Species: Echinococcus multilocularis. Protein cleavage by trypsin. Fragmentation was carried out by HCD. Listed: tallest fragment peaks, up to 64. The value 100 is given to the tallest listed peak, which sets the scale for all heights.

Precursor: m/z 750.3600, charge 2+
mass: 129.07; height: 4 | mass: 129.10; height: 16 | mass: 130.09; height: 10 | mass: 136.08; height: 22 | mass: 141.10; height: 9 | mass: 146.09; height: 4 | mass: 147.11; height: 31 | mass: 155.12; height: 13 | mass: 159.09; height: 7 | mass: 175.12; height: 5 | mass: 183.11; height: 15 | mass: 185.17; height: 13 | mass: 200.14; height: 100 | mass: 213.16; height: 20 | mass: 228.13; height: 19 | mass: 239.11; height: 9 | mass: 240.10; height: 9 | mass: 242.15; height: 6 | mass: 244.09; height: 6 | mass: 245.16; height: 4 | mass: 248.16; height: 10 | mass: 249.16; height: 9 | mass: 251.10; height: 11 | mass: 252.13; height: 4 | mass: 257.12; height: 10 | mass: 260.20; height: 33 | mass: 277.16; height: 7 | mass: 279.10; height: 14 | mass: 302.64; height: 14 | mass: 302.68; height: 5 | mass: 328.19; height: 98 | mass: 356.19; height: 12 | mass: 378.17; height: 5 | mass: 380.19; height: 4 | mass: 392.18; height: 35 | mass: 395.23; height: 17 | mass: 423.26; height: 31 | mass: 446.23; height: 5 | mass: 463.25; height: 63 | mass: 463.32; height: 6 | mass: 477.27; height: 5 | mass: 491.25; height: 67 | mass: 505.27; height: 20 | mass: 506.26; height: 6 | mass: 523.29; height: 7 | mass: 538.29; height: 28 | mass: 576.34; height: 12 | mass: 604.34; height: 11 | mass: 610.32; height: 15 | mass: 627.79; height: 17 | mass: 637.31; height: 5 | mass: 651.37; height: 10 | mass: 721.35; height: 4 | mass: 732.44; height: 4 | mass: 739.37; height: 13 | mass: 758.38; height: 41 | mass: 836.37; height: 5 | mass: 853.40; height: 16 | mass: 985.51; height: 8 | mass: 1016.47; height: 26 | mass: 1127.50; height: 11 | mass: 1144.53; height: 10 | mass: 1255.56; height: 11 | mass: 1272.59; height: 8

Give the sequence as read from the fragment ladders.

The precursor has m/z 750.3600 and charge 2+, which gives a neutral mass of 1498.705 Da.

y series from the C-terminal end, starting value H2O + H+ (19.018):
y1 147.11: +128.09 = K
y2 248.16: +101.05 = T
y3 395.23: +147.07 = F
y4 523.29: +128.06 = Q
y5 610.32: +87.03 = S
y6 739.37: +129.05 = E
y7 853.40: +114.03 = N
y8 1016.47: +163.07 = Y
y9 1144.53: +128.06 = Q
y10 1272.59: +128.06 = Q
End of the y ladder to MH+: 227.12 = possibly A + R, or L/I + N, or Q + V

b series from the N-terminal end, starting value H+ (1.007):
b2 228.13: +227.12 = possibly A + R, or L/I + N, or Q + V
b3 356.19: +128.06 = Q

These singly charged ions give only part of the sequence: {227.12}QQYNESQFTK.

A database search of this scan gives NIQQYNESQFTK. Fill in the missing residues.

227.12 Da is NI, whose residues add up to 227.127.
The whole peptide comes to 1498.705 Da, against 1498.705 measured.

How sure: very high
Annotated peaks: 147.11: y1 +K, 248.16: y2 +T, 395.23: y3 +F, 523.29: y4 +Q, 610.32: y5 +S, 739.37: y6 +E, 853.40: y7 +N, 1016.47: y8 +Y, 1144.53: y9 +Q, 1272.59: y10 +Q, 228.13: b2 +NI, 356.19: b3 +Q, 129.10: y1-H2O, 130.09: y1-NH3, 506.26: y4-NH3, 721.35: y6-H2O, 836.37: y7-NH3, 1127.50: y9-NH3, 1255.56: y10-NH3, 627.79: y10-H2O²⁺, 200.14: a2, 136.08: imm. Y